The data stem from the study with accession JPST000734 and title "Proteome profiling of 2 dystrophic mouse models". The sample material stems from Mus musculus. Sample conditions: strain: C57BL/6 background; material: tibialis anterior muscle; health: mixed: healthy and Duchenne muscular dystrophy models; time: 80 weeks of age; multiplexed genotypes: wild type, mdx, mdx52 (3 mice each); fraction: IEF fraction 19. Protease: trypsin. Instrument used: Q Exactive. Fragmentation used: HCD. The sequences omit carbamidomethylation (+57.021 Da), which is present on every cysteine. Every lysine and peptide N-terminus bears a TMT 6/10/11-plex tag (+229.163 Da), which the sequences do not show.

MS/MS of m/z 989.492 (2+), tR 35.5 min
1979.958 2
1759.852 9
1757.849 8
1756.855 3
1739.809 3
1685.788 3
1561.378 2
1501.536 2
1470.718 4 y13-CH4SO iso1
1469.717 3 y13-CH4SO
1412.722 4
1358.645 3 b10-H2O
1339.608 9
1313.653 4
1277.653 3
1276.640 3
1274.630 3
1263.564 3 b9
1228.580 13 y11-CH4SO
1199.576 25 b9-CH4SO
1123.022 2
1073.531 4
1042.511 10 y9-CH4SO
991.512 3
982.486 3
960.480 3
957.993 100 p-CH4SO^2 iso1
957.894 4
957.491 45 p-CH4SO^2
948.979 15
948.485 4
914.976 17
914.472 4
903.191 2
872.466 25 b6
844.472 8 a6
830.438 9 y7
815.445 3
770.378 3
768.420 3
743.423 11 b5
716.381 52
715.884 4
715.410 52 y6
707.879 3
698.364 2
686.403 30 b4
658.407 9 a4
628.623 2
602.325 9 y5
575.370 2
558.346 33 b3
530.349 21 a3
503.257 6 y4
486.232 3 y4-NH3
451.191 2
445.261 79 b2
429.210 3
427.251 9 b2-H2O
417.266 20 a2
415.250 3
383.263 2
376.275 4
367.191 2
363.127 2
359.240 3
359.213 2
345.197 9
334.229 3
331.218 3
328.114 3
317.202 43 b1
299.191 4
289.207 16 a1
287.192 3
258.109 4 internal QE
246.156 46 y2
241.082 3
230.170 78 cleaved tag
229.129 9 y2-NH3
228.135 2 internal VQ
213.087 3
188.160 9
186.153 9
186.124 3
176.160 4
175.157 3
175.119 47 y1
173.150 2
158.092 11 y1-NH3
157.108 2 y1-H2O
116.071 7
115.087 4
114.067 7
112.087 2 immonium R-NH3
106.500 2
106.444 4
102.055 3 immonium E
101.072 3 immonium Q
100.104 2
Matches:
  SQIQGEM[Oxidation]EDIVQEAR	99%
Modified residues: oxidation on M7
Formula: C78[13C]4H137N22[15N]O31S
Calculated mass: 1976.9676 Da
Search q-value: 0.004
Precursor neutral mass: 1976.969 Da
Cleavage: one end was not made by the enzyme
Residues whose order the peaks leave open: M7-E8, Q12-E13